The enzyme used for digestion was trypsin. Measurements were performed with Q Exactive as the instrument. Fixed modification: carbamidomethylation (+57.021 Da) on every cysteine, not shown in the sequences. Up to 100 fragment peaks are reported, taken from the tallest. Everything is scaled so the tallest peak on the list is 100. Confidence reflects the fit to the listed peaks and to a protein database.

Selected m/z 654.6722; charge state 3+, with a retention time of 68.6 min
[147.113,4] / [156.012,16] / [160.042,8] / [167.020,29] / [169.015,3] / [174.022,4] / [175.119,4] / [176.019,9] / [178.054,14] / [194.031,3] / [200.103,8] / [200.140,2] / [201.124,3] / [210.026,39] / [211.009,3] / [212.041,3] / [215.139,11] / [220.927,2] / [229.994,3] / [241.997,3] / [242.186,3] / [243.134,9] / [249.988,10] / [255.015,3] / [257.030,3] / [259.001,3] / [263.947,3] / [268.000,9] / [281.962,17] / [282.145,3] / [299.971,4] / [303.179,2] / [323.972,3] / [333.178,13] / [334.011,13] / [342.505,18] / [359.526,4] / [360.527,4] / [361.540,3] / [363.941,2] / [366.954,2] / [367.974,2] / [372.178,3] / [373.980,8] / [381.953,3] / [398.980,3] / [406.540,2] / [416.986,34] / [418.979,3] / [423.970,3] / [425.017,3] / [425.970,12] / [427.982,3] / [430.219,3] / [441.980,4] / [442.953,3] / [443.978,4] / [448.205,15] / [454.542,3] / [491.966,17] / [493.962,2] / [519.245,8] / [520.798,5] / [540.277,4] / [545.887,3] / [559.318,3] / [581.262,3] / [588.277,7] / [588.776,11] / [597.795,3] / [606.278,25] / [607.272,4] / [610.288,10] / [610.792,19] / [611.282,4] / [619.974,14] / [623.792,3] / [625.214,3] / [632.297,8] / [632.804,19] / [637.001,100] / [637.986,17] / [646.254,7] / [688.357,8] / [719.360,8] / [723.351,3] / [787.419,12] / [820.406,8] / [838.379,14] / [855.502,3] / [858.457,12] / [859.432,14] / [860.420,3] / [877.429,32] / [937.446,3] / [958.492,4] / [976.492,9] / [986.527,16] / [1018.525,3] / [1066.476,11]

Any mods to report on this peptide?
Yes, this peptide has deamidation on N16.

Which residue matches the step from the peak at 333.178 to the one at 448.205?
They sit 115.027 apart, and that matches asparagine (N) with deamidation (residue mass 115.027).

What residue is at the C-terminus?
Lysine (K)

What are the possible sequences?
IKTSEEVAQVGTISAN(deam)GEK
Probability: 99%

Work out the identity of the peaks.
mz,ion
147.113,y1
242.186,b2
333.178,y3
430.219,y9-18^2+
448.205,y4
519.245,y5
559.318,b5
606.278,y6
688.357,b6
719.360,y7
787.419,b7
820.406,y8
858.457,b8
859.432,y9-18
877.429,y9
958.492,y10-18
976.492,y10
986.527,b9

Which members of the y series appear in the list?
y1, y3, y4, y5, y6, y7, y8, y9 and y10.

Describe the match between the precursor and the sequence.
From the calculated m/z, 654.6724, an error of -0.3 ppm follows.

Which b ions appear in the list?
b2, b5, b6, b7, b8 and b9.

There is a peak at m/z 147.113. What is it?
m/z 147.113: y1, the last residue (K), charge 1+.